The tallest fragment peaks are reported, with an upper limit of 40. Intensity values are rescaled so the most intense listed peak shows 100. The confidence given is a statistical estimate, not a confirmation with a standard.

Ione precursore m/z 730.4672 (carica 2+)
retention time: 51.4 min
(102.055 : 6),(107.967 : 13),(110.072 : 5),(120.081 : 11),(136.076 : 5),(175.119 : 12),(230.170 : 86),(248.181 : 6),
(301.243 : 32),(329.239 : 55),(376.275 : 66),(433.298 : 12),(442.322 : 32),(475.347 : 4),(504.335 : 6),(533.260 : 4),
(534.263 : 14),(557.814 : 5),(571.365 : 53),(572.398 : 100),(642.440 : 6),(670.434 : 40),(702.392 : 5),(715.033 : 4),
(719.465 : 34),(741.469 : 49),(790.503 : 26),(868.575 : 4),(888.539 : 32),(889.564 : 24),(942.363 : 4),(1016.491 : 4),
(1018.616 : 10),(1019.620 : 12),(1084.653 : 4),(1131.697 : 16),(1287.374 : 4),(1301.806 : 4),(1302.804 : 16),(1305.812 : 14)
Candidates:
#1 (tmt)-VLEVAFPVK(tmt) (confidence 99%)
PTMs: a TMT 6/10/11-plex tag on the N-terminus and a TMT 6/10/11-plex tag on K9; Molecular formula: C65[13C]8H120N12[15N]2O16; Calculated monoisotopic mass: 1458.9216 Da; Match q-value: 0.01; From protein: glutamate dehydrogenase [NAD(P)(+)] (G3M5H4); Position in protein: 120-128; Observed mass: 1458.920 Da; Cleavage: one end was not made by the enzyme
Matched peaks: 572.398 is y3, 230.170 is cleaved tag, 376.275 is y1, 329.239 is b1, 571.365 is b3, 741.469 is b5, 670.434 is b4, 719.465 is y4, 888.539 is b6, 442.322 is b2, 301.243 is a1, 790.503 is y5, 889.564 is y6, 1131.697 is y8, 1019.620 is y7 isotope, 120.081 is immonium F, 1018.616 is y7, 102.055 is immonium E, 642.440 is a4, 475.347 is y2, 1084.653 is b8

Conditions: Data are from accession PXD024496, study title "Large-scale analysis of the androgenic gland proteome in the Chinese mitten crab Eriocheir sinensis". Derived from Eriocheir sinensis. The sample: material: androgenic gland. The digesting enzyme was trypsin. Fragment spectra were generated by HCD and measured on Q Exactive HF.